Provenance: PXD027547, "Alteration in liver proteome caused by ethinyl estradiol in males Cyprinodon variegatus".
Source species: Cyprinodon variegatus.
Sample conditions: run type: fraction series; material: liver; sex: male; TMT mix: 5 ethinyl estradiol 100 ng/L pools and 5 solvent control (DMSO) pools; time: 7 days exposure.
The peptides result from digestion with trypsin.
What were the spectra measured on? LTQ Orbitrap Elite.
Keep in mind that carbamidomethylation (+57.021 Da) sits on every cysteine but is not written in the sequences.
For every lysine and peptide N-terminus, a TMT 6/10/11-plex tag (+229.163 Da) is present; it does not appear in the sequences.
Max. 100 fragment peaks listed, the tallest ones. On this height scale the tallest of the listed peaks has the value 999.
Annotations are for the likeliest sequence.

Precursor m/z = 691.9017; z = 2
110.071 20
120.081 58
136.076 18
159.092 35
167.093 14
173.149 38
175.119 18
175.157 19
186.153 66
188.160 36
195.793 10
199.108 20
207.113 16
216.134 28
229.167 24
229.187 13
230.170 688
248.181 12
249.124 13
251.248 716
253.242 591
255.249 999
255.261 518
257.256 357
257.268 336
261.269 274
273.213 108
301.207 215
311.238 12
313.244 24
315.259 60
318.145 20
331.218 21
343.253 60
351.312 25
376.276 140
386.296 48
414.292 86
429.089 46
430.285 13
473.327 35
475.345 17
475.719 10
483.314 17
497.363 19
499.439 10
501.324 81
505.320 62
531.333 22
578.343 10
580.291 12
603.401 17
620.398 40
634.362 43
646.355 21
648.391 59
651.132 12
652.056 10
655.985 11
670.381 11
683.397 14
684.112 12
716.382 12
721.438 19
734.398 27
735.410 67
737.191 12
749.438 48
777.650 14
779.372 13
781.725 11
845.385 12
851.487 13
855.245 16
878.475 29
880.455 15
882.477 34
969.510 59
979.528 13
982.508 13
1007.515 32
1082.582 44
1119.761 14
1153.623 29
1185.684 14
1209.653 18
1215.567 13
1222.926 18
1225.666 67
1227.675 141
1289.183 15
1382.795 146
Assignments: 376.276: y1, 505.320: y2, 634.362: y3, 735.410: y4, 882.477: y5, 969.510: y6, 301.207: b1, 414.292: b2, 501.324: b3, 648.391: b4, 749.438: b5, 878.475: b6, 483.314: b3-H2O, 273.213: a1, 386.296: a2, 473.327: a3, 620.398: a4, 1382.795: parent, 120.081: imm(F), 230.170: intact tag
Peptide: ALSFTEEK - firm, 99%
Matched intensity: 28%
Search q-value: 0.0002
Stretches of unproven order: none